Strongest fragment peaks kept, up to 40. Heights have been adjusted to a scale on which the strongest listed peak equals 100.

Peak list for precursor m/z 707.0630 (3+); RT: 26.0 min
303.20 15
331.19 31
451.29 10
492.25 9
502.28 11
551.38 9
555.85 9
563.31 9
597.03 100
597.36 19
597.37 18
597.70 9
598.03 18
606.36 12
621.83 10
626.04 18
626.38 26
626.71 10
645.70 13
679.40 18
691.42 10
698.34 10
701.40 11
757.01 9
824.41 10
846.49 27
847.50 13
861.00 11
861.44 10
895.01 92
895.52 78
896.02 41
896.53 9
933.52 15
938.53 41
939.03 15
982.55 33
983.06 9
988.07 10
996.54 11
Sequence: GSVSPGGVKLEISTKEVPVVH, very high
Modified residues: none
Molecular formula: C94H159N25O30
Calculated monoisotopic mass: 2118.1685 Da
Matched intensity: 51%
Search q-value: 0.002
Source protein: Band 4.1-like protein 3 (EPB41L3, Q9Y2J2)
Cleavage: one end was not made by the enzyme
Residues the ladder does not order: G1-S2, G6-I12, T14-K15, E16-V17, P18-V19
Matched peaks: 303.20 (a4), 331.19 (b4), 451.29 (y4), 563.31 (b12^2+), 597.03 (y17^3+), 606.36 (b13^2+), 679.40 (y6), 701.40 (p-H2O^3+), 846.49 (y16^2+), 895.01 (y17^2+), 933.52 (b19^2+), 938.53 (y18^2+), 982.55 (b20^2+), 988.07 (y19^2+)

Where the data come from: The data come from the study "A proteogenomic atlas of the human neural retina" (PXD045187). Organism(s): Homo sapiens. Proteogenomic atlas of the healthy human neural retina, combining long-read RNA sequencing, whole-genome sequencing and shotgun proteomics to find novel transcript and protein isoforms. Neural retina from three donors without visual impairment was digested with several proteases to maximise coverage and searched against a custom database of predicted novel open reading frames. Experimental condition: material: neural retina; clinical group: healthy (no visual impairment). Enzymatic digestion was performed using chymotrypsin. Mass spectrometer used: timsTOF Pro 2. Low-resolution MS/MS; allow 0.5 m/z on fragment masses.